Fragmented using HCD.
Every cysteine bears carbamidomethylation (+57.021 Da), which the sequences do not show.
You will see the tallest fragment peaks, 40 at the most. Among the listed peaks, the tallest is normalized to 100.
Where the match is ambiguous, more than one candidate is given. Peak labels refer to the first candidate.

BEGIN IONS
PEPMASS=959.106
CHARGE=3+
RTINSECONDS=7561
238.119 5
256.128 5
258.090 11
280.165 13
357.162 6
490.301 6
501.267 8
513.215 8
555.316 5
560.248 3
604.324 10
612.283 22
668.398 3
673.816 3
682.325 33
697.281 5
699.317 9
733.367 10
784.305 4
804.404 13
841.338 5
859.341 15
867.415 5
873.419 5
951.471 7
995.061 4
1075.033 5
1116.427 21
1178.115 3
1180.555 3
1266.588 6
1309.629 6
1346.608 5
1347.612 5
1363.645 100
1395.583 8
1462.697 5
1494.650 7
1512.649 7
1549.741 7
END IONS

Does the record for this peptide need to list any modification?
No, nothing to report.

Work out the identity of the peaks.
604.324 is y_5, 733.367 is y_6 +E, 804.404 is y_7 +A, 951.471 is y_8 +F, 1266.588 is y_11 +SNN, 1363.645 is y_12 +P, 682.325 is y_12^2+, 1462.697 is y_13 +V, 1549.741 is y_14 +S, 256.128 is b_3 +PSA, 513.215 is b_5 +PC, 612.283 is b_6 +V, 699.317 is b_7 +S, 859.341 is b_8 +C, 1116.427 is b_10 +PC, 1512.649 is b_14, 1346.608 is y_12-NH3, 673.816 is y_12-NH3^2+, 238.119 is b_3-H2O, 841.338 is b_8-H2O, 1395.583 is b_13-H2O, 1494.650 is b_14-H2O, 258.090 is int(PC), 357.162 is int(PCV), 560.248 is int(PSNNF), 1347.612 is y_12-NH3 M+1

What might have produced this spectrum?
PSAPCVSCPCPLSVPSNNFAEGCVLR (confidence 99%)

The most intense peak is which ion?
m/z: 1363.645 | Ion: y_12 | Description: the last 12 residues (PSNNFAEGCVLR), charge 1+